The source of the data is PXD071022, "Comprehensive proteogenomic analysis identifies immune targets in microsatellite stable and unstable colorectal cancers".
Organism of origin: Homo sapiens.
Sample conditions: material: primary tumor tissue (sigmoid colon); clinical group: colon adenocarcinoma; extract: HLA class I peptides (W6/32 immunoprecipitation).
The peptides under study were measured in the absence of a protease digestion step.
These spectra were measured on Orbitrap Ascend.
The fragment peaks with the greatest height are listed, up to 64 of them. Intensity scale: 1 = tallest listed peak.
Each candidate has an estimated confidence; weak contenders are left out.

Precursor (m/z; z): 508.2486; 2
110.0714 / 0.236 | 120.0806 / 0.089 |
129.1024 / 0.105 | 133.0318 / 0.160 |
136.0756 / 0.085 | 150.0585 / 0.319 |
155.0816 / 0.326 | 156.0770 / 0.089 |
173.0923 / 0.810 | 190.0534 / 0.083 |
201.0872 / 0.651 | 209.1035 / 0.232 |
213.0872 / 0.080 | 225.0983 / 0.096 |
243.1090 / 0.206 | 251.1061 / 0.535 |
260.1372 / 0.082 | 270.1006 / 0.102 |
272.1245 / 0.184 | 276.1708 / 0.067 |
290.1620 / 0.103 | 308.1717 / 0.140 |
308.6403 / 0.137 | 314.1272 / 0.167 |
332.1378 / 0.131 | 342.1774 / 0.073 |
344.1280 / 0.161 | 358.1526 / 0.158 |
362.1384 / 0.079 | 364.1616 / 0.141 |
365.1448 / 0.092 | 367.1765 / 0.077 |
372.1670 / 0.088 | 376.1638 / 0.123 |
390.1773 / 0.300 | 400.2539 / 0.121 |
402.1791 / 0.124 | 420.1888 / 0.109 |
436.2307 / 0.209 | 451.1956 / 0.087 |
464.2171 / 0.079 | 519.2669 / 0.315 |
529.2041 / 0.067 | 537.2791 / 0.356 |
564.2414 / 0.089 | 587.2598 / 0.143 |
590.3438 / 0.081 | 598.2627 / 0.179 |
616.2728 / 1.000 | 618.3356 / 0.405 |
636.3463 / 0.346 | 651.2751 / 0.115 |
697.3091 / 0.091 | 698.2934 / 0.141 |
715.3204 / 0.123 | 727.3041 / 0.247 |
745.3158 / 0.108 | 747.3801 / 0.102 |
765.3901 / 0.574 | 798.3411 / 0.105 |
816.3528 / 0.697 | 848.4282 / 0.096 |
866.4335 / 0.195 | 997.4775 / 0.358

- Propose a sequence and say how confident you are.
  - HAVQTVETM (prob. 99%)

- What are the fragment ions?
  150.0585	y1
251.1061	y2
209.1035	b2
308.1717	b3
436.2307	b4
537.2791	b5
636.3463	b6
765.3901	b7
866.4335	b8
362.1384	y3-H2O
290.1620	b3-H2O
519.2669	b5-H2O
260.1372	b5-H2O^2
618.3356	b6-H2O
747.3801	b7-H2O
848.4282	b8-H2O
110.0714	imm H
Looks chimeric with: AEAEPEHSF, 2+, precursor 508.72. Ions: b2 201.0872, b3 272.1245, y3 390.1773, y5 616.2728, y6 745.3158, y7 816.3528